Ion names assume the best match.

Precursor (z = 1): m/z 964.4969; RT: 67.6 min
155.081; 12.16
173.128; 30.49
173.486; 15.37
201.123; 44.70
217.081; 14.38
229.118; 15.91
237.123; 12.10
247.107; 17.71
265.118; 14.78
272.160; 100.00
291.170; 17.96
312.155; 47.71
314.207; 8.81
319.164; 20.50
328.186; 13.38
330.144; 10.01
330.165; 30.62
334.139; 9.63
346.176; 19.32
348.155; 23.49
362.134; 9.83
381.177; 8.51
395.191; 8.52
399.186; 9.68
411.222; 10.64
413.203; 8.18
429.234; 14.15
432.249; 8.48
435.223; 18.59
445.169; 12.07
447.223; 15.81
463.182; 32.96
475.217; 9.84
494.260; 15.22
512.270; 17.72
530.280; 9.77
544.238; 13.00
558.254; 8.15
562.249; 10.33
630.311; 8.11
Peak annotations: 272.160 is y3, 435.223 is y4, 201.123 is b2, 314.207 is b3, 429.234 is b4, 530.280 is b5, 411.222 is b4-H2O, 512.270 is b5-H2O, 173.128 is a2, 312.155 is int. LDT-H2O, 328.186 is int. VLD, 330.165 is int. LDT
Shortlist:
1) TVLDTYPGV (prob. 99%)
Mods: none
Elemental formula: C44H69N9O15
Mass error: -1.8 ppm
Bonds covered: 5 of 8
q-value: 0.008
Measured neutral mass: 963.490 Da

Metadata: Sample species: Homo sapiens. Sample conditions: run type: fraction series; strain: SK-N-MC expressing HLA-A*02:01; material: cells; health: Ewing sarcoma; treatment: untreated; extract: HLA class I peptides (bb7.2 immunoprecipitation); fraction: 8. Take into account that no protease digestion was applied to these peptides. The mass spectrometer was Orbitrap Fusion.